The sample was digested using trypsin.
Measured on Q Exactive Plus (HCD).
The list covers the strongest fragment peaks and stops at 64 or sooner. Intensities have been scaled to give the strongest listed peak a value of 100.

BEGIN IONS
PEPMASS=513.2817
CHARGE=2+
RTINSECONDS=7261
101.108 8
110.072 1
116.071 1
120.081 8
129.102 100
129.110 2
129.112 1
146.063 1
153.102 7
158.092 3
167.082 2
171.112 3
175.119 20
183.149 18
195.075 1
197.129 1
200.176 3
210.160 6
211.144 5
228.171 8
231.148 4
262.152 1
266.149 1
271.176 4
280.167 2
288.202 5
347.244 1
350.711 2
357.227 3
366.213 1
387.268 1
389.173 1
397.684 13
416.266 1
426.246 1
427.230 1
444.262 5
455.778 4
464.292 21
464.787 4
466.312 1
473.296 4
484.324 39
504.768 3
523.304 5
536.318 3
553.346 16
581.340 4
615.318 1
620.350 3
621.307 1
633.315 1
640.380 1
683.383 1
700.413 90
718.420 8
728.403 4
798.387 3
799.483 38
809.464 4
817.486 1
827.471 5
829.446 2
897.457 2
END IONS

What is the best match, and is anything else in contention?
KVFS[Phospho]PVIR - 0.99

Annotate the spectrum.
y1 (175.119), y2 (288.202), y3 (387.268), y4 (484.324), y6 (798.387), y7 (897.457), b2 (228.171), y1-NH3 (158.092), y2-NH3 (271.176), y4-H2O (466.312), y5-H3PO4 (553.346), y5-H2O (633.315), y6-H3PO4 (700.413), y6-H3PO4²⁺ (350.711), y7-H3PO4 (799.483), b2-H2O (210.160), b2-NH3 (211.144), b3-H2O (357.227), b4-H3PO4 (444.262), b6-H3PO4 (640.380), a1 (101.108), a2 (200.176), a3 (347.244), p-H3PO4²⁺ (464.292), p-NH3²⁺ (504.768), int(PV) (197.129), imm F (120.081), imm R (129.112)

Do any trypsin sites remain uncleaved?
Missed cleavages: 1; C-terminal to K1.

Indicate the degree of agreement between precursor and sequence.
Theory gives m/z 513.2808; the error is then +1.7 ppm.

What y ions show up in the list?
y1, y2, y3, y4, y6 and y7.